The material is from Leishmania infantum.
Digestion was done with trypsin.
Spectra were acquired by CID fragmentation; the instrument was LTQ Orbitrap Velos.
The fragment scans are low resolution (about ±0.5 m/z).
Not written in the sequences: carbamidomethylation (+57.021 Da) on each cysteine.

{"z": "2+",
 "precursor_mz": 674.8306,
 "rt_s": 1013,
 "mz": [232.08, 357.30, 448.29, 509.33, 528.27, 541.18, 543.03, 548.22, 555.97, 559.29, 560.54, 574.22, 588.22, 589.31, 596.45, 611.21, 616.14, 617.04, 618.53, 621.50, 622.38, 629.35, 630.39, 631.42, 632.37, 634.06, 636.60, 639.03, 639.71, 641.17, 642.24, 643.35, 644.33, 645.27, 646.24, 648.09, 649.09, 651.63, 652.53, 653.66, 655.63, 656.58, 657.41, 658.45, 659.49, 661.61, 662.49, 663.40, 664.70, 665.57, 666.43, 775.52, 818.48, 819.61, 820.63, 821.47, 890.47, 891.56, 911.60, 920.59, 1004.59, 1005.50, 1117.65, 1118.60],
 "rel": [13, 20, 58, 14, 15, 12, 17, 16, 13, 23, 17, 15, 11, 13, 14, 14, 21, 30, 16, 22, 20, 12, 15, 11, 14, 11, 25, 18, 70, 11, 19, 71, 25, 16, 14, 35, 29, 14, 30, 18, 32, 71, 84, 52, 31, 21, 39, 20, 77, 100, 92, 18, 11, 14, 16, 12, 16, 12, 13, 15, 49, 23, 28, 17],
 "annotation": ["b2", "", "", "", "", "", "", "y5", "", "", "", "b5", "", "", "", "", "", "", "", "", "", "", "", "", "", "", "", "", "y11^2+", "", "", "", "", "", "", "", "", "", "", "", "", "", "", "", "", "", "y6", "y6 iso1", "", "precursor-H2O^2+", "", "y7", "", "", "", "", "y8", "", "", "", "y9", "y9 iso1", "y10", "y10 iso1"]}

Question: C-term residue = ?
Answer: Lysine, symbol K.

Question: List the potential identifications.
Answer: ACINDLNSNLSK (high)

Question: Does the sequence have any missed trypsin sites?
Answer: Missed cleavages: none.

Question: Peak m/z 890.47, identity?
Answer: The peak at m/z 890.47 belongs to y8, i.e. the last 8 residues (DLNSNLSK), charge 1+.

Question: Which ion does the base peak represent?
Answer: Identity of m/z 665.57: precursor-H2O^2+ - the whole peptide after loss of water.